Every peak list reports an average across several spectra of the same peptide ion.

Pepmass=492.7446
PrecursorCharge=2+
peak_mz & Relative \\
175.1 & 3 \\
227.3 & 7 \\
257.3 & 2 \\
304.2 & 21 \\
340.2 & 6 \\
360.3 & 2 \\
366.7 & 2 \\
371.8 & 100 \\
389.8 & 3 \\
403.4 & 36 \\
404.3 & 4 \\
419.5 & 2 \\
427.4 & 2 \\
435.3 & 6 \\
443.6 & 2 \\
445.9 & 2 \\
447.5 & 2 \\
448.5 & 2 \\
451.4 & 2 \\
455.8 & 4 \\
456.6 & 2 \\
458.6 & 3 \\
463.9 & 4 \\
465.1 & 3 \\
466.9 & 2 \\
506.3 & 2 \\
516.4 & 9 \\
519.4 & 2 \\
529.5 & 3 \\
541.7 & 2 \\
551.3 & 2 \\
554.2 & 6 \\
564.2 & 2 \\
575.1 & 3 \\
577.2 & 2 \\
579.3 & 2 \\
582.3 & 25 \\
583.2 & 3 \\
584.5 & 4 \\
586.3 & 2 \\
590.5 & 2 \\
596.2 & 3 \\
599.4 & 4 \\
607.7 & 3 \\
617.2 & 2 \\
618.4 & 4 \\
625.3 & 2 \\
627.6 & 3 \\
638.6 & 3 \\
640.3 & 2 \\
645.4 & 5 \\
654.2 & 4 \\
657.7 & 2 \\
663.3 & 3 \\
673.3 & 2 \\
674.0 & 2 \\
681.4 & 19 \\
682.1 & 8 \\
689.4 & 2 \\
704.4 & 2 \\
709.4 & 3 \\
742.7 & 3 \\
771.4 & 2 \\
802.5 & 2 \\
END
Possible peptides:
- Q[Gln->pyro-Glu]MPEIVER, probability 0.99
Molecular formula: C42H69N11O14S | Calculated mass: 983.4746 Da | Intensity explained: 62% | Source protein: DNA gyrase subunit B (gyrB, P0AES6) | Position in protein: 517-524 | Organism: Escherichia coli
Ions assigned:
175.1  y1
304.2  y2
403.4  y3
516.4  y4
645.4  y5
371.8  y6^2
340.2  b3
582.3  b5
681.4  b6
663.3  b6-H2O
404.3  y3 M+1
583.2  b5 M+1

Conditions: The biological source of the sample is Escherichia coli. The fragmentation method was CID. The fragment scans are low resolution (about ±0.5 m/z).